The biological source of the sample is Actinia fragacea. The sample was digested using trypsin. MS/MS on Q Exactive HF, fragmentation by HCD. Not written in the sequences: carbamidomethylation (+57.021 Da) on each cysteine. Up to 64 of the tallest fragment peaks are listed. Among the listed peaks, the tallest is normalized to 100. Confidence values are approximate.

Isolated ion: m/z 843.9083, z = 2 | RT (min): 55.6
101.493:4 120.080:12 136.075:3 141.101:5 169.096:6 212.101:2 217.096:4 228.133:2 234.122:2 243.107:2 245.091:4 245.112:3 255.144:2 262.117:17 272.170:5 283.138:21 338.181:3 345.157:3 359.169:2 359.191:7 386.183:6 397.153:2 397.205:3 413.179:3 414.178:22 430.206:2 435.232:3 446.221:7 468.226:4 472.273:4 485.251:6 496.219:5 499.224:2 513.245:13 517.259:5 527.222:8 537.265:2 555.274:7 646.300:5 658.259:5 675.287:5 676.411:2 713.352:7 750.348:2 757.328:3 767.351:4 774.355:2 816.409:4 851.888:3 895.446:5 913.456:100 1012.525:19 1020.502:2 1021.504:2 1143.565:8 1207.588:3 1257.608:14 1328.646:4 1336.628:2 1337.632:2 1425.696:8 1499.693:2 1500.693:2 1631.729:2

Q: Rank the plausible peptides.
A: FNPANMVPGIEASPDK
Match confidence: firm
Could also be: nothing close

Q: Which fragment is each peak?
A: 120.080: imm(F), 141.101: int PA-CO, 169.096: int PA, 212.101: int NP, 234.122: a2+, 245.091: b2-NH3+, 245.112: y2-NH3+, 262.117: b2+, 283.138: int NPA, 345.157: int NMV, 359.169: b3+, 359.191: y3+, 397.205: int PGIE, 413.179: b4-NH3+, 414.178: int PANM, 430.206: b4+, 446.221: y4+, 513.245: int PANMV, 517.259: y5+, 527.222: b5-NH3+, 555.274: int PGIEAS, 646.300: y6+, 658.259: b6-NH3+, 675.287: b6+, 713.352: y14++, 757.328: b7-NH3+, 774.355: b7+, 816.409: y8+, 895.446: y9-H2O+, 913.456: y9+, 1012.525: y10+, 1143.565: y11+, 1257.608: y12+

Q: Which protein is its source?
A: Catalase (LOC116300772, A0A6P8IFP3, Actinia tenebrosa), residues 331 to 346.

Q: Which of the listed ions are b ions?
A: b2, b3, b4, b6 and b7.

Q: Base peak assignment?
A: m/z 913.456: y9+, the last 9 residues (PGIEASPDK), charge 1+.